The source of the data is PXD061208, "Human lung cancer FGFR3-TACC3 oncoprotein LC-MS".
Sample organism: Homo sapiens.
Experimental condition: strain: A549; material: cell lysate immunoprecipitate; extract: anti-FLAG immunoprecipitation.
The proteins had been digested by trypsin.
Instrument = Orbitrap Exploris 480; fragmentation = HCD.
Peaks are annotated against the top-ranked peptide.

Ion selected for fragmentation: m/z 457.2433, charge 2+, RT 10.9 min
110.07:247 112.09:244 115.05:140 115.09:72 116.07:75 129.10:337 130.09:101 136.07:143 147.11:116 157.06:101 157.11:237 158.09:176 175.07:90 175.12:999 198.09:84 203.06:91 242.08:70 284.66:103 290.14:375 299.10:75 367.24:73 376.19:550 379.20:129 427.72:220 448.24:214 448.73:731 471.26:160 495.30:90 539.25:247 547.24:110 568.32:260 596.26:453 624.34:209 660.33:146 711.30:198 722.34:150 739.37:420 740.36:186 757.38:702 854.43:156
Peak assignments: y1 +R = 175.12, y2 +D = 290.14, y4 +QE = 547.24, y5 +L = 660.33, y6 +P = 757.38, y6^2+ = 379.20, b3 +RPL = 367.24, b4 +Q = 495.30, b5 +E = 624.34, b6 +D = 739.37, y1-H2O = 157.11, y1-NH3 = 158.09, b6-NH3 = 722.34, precursor-H2O^2+ = 448.24, precursor-NH3^2+ = 448.73, immonium R-NH3 = 112.09
Sequence: RPLQEDR [99%]
PTMs: none | Precursor error: -6.2 ppm | Share of listed intensity explained: 54% | Source protein: Protein Wiz (WIZ, O95785) | Protein positions: 1357-1363 | Protein's organism: Homo sapiens | Measured neutral mass: 912.472 Da